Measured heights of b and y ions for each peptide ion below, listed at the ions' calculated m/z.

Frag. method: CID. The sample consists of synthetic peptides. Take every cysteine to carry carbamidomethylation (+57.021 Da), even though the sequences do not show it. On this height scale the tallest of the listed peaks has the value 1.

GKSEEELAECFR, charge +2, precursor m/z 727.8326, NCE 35
```text
273.156,0.03 = b3
322.187,0.06 = y2
402.198,0.07 = b4
422.706,0.01 = b8++
482.218,0.42 = y3
531.241,0.13 = b5
611.261,0.61 = y4
635.274,0.01 = y10++
660.284,0.15 = b6
682.298,1.00 = y5
699.322,0.06 = y11++
773.368,0.28 = b7
795.382,0.60 = y6
844.405,0.26 = b8
924.424,0.55 = y7
973.447,0.19 = b9
1053.467,0.40 = y8
1133.478,0.06 = b10
1182.510,0.25 = y9
1269.542,0.82 = y10
1280.546,0.08 = b11
```

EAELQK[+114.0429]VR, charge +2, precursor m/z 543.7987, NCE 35
```text
175.119,0.38 = y1
201.087,0.05 = b2
274.187,0.35 = y2
322.696,0.07 = y4++
330.130,0.19 = b3
379.238,0.25 = y5++
407.209,0.05 = b6++
443.214,0.26 = b4
456.743,0.05 = b7++
479.277,0.26 = y7++
516.325,1.00 = y3
571.272,0.12 = b5
644.384,0.75 = y4
757.468,0.39 = y5
813.410,0.09 = b6
886.510,0.13 = y6
912.479,0.29 = b7
957.548,0.05 = y7
```

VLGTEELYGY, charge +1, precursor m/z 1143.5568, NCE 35
```text
402.166,0.01 = y3
500.271,0.03 = b5
515.250,0.01 = y4
629.314,0.19 = b6
644.293,0.04 = y5
742.398,0.45 = b7
773.335,0.03 = y6
874.383,0.01 = y7
905.461,1.00 = b8
931.404,0.13 = y8
962.483,0.64 = b9
1044.488,0.03 = y9
```

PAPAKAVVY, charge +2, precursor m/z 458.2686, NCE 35
```text
169.097,0.30 = b2
182.081,0.10 = y1
281.150,0.05 = y2
318.197,0.02 = b7++
337.187,0.03 = b4
367.732,0.12 = b8++
374.224,0.92 = y7++
409.742,0.03 = y8++
536.319,0.02 = b6
579.350,0.01 = y5
635.388,0.07 = b7
650.387,0.02 = y6
734.456,0.13 = b8
747.440,1.00 = y7
818.477,0.04 = y8
```

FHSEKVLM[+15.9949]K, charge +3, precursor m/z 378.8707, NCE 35
```text
147.113,0.05 = y1
253.654,0.17 = y4++
285.135,0.51 = b2
294.148,0.08 = y2
315.156,0.03 = b5++
317.701,0.08 = y5++
364.690,0.18 = b6++
372.167,0.05 = b3
407.232,0.39 = y3
421.232,0.05 = b7++
425.739,1.00 = y7++
494.750,0.39 = b8++
501.209,0.08 = b4
506.301,0.16 = y4
629.304,0.11 = b5
634.396,0.03 = y5
```

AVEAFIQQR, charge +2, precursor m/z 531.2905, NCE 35
```text
171.113,0.23 = b2
175.119,0.08 = y1
272.664,0.02 = y4++
300.155,0.23 = b3
303.178,0.40 = y2
346.198,0.05 = y5++
371.193,0.36 = b4
431.236,1.00 = y3
446.238,0.96 = y7++
495.772,0.05 = y8++
518.261,0.56 = b5
544.320,0.94 = y4
631.345,0.65 = b6
691.389,0.95 = y5
759.404,0.25 = b7
762.426,0.66 = y6
887.462,0.17 = b8
891.468,0.54 = y7
```

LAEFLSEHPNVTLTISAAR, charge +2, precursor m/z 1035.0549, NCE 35
```text
404.225,0.03 = y4
461.239,0.04 = b4
512.759,0.04 = b9++
517.309,0.02 = y5
569.780,0.01 = b10++
571.830,0.06 = y11++
574.324,0.04 = b5
618.357,0.06 = y6
619.314,0.02 = b11++
640.359,0.05 = y12++
661.356,0.07 = b6
704.881,0.02 = y13++
726.380,0.02 = b13++
731.441,0.04 = y7
748.397,0.06 = y14++
790.398,0.14 = b7
804.939,0.09 = y15++
832.489,0.43 = y8
833.446,0.09 = b15++
876.962,0.02 = b16++
878.473,0.12 = y16++
912.481,0.03 = b17++
927.457,0.38 = b8
931.557,0.06 = y9
942.994,0.18 = y17++
947.999,0.04 = b18++
978.513,0.03 = y18++
1024.510,0.05 = b9
1045.600,0.03 = y10
1138.553,0.08 = b10
1142.653,1.00 = y11
1237.621,0.06 = b11
1279.712,0.29 = y12
1338.669,0.02 = b12
1408.754,0.08 = y13
1451.753,0.03 = b13
1495.786,0.14 = y14
1552.801,0.02 = b14
1608.870,0.02 = y15
1665.885,0.03 = b15
1894.991,0.02 = b18
```